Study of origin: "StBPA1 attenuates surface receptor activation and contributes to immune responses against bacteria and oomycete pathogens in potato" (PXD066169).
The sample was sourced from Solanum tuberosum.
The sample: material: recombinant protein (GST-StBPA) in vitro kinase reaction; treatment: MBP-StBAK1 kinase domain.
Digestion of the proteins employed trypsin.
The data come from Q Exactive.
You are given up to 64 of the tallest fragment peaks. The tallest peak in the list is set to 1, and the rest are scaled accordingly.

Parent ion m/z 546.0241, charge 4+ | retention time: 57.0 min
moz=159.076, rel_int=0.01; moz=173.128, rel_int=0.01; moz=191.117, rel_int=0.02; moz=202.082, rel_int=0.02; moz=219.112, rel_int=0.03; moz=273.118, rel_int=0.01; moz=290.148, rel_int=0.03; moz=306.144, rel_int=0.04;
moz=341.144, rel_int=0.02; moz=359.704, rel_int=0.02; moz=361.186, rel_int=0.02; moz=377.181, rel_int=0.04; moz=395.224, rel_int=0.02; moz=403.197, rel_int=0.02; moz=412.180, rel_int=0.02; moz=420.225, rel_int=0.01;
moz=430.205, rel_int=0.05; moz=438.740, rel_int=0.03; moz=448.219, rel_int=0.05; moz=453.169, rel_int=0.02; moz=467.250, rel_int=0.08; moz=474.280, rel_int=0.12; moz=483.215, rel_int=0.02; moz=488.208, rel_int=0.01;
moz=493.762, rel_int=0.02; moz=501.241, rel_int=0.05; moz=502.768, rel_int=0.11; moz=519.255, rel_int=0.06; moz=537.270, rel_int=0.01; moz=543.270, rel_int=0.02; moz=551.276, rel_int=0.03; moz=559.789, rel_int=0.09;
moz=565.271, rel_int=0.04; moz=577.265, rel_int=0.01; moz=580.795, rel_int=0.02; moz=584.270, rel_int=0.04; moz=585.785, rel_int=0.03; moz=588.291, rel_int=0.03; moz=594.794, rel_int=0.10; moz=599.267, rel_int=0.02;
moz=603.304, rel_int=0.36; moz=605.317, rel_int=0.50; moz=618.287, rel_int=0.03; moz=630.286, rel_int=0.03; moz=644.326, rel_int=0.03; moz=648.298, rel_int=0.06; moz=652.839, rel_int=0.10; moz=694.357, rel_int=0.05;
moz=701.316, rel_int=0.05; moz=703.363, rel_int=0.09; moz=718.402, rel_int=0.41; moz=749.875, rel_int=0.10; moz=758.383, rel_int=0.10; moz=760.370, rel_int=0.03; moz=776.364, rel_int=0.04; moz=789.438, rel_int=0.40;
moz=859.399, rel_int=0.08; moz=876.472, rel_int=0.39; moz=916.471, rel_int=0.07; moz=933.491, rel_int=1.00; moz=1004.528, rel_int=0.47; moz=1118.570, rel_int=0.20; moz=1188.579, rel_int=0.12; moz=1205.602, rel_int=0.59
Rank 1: SAFAAAEQTVSNAGSAIMK(cam)NR
ID confidence: 0.70
Precursor neutral mass: 2180.067 Da
Peak identities:
b2	159.076
int AF-CO	191.117
int SN	202.082
int AF	219.112
int SNA	273.118
int AFA	290.148
b3	306.144
y5++	359.704
int AFAA	361.186
b4	377.181
y6++	395.224
a5	420.225
b5-H2O	430.205
y7++	438.740
b5	448.219
y8++	467.250
y3	474.280
y9-H2O++	493.762
b6-H2O	501.241
y9++	502.768
b6	519.255
y10-NH3++	551.276
y10++	559.789
y4-NH3	588.291
y11-NH3++	594.794
y11++	603.304
y4	605.317
b7-H2O	630.286
y12-NH3++	644.326
b7	648.298
y12++	652.839
y13-H2O++	694.357
y13++	703.363
y5	718.402
y14-H2O++	758.383
y6	789.438
b9-H2O	859.399
y7	876.472
y8-NH3	916.471
y8	933.491
y9	1004.528
y10	1118.570
y11-NH3	1188.579
y11	1205.602